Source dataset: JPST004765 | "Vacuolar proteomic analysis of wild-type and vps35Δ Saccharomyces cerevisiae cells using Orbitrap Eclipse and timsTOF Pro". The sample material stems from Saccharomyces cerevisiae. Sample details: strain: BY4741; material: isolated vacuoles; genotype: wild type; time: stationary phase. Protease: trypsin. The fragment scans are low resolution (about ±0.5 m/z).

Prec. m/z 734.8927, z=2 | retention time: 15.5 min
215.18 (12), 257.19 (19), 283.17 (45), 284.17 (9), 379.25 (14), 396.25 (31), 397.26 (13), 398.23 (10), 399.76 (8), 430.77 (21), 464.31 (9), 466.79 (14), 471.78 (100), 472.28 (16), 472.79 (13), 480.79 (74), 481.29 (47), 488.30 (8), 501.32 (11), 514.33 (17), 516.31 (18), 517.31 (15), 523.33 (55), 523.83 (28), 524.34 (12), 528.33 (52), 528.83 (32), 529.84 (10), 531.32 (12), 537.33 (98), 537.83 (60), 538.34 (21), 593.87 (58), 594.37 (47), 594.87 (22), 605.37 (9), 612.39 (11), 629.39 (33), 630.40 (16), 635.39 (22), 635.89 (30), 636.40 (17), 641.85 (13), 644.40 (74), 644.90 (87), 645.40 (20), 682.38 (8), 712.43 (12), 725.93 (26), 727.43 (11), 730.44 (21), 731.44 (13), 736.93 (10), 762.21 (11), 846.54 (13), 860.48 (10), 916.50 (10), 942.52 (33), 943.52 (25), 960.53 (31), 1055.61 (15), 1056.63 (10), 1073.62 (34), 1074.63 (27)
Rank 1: IQHHITETILTY, probability 0.99
Mods: none
Molecular formula: C67H105N17O20
Theoretical neutral mass: 1467.7722 Da
Mass error: -0.9 ppm
Bonds covered: 8 of 11
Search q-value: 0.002
Protein's organism: Saccharomyces cerevisiae
Precursor neutral mass: 1467.771 Da
Peptide ends: one end was not made by the enzyme
Interpreted peaks: 283.17 y2 +TY, 396.25 y3 +L, 379.25 b3 +IQH, 516.31 b4 +H, 629.39 b5 +I, 730.44 b6 +T, 960.53 b8 +ET, 480.79 b8++, 1073.62 b9 +I, 593.87 b10++ +L, 644.40 b11++ +T, 612.39 b5-NH3, 712.43 b6-H2O, 942.52 b8-H2O, 1055.61 b9-H2O, 488.30 a4, 725.93 precursor-H2O++, 630.40 b5 M+1, 731.44 b6 M+1, 1074.63 b9 M+1